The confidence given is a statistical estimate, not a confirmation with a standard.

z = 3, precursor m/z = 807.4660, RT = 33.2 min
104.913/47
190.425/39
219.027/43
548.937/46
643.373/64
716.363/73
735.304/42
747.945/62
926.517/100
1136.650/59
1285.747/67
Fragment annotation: 716.36 b8, 747.95 y13++, 926.52 b10, 1136.65 b12
Top hit: RTGASVSGPIPLPTDKEVITILR, low, 60% / something unlisted, low, 40%

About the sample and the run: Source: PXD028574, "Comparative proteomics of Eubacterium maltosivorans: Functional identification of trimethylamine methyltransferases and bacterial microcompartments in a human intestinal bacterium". Organism of origin: Eubacterium maltosivorans. Experimental condition: material: cells; medium: basal medium with 2.5 g/L peptone and 2.5 g/L yeast extract; time: late exponential phase. Enzyme: trypsin. Recorded with HCD fragmentation (instrument: Orbitrap Exploris 480).